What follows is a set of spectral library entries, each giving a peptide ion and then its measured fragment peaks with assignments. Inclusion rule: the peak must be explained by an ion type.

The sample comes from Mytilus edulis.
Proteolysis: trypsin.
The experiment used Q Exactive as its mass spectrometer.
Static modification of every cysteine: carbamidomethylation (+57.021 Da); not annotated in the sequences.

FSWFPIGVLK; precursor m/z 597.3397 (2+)
84.081	8	Imm-K-NH3
86.097	33	Imm-L/I
120.080	100	Imm-F
129.102	10	y1-H2O+
130.086	3	y1-NH3+
147.112	13	y1+
159.091	98	Imm-W
183.148	9	int PI-CO
207.112	24	a2+
211.143	8	int PI
235.107	7	b2+
246.122	7	int SW-CO
260.195	7	y2+
268.165	14	int PIG
270.179	4	int IGV
274.117	12	int SW
367.233	19	int PIGV
403.174	12	b3-H2O+
416.287	18	y4+
421.185	3	b3+
480.316	9	int PIGVL
529.369	3	y5+
626.422	74	y6+
773.488	32	y7+
959.563	11	y8+
Conf.: 0.99

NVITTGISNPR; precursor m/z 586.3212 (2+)
86.097	56	Imm-L/I
175.119	21	y1+
186.123	100	a2+
201.123	22	int IS
214.118	64	b2+
255.144	15	y2-NH3+
272.170	11	y2+
327.203	10	b3+
473.245	11	y4+
643.351	35	y6+
744.397	33	y7+
845.447	81	y8+
958.530	59	y9+
Conf.: 0.90

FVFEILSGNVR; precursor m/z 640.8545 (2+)
102.055	8	Imm-E
120.080	100	Imm-F
173.128	16	int LS-CO
175.118	17	y1+
183.113	3	int LS-H2O
199.180	11	int IL-CO
201.123	10	int LS
219.149	31	a2+
227.174	3	int IL
247.143	18	b2+
249.122	11	int FE-CO
257.161	3	y2-NH3+
277.117	17	int FE
390.204	3	int FEI
445.250	8	y4+
523.258	3	b4+
532.283	27	y5+
645.365	32	y6+
758.450	28	y7+
887.485	13	y8+
1034.555	32	y9+
Conf.: 0.99

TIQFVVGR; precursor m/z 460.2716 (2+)
72.081	19	Imm-V
74.060	8	a1+
84.045	14	Imm-Q-NH3
86.097	45	Imm-L/I
101.071	27	Imm-Q
120.080	12	Imm-F
158.092	4	y1-NH3+
175.118	13	y1+
187.143	100	a2+
215.138	12	b2+
232.140	12	y2+
247.142	3	int FV
248.139	5	int QF-CO
276.134	7	int QF
314.180	3	y3-NH3+
331.207	16	y3+
343.198	3	b3+
375.201	4	int QFV
430.276	18	y4+
577.343	34	y5+
688.376	13	y6-NH3+
705.401	52	y6+
Conf.: 0.99